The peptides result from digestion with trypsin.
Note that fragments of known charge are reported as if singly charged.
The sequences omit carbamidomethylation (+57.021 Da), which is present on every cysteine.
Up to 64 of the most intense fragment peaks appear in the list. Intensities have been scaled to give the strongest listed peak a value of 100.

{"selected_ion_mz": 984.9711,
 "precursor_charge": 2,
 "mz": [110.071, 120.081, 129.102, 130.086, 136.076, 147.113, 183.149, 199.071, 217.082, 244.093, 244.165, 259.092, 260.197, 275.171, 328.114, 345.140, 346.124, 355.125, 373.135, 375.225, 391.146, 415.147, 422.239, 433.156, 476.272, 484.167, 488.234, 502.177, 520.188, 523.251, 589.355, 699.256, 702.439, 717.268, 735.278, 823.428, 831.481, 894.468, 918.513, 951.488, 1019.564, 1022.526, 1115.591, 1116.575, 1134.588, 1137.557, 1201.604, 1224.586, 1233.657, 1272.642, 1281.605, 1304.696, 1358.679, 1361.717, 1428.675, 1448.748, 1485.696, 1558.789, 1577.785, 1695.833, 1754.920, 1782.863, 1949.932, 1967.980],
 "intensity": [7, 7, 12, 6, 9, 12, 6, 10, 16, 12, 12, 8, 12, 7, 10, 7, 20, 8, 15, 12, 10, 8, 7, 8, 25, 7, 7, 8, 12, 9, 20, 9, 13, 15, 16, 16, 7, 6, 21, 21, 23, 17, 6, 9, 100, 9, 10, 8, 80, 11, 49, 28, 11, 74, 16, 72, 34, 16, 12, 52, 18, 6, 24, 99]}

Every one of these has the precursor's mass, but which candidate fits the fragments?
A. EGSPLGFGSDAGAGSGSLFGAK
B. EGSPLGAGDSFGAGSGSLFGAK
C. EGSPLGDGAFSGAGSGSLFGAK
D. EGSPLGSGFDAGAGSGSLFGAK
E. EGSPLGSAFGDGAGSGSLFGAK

EGSPLGFGSDAGAGSGSLFGAK (A).

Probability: 0.99
What each peak is:
mz,ion
147.113,y1
275.171,y3
422.239,y4
823.428,y9
894.468,y10
951.488,y11
1022.526,y12
1137.557,y13
1224.586,y14
1281.605,y15
1428.675,y16
1485.696,y17
1695.833,y19
1782.863,y20
129.102,y1-H2O
130.086,y1-NH3
523.251,b6-H2O
244.093,internal DAG
120.081,imm. F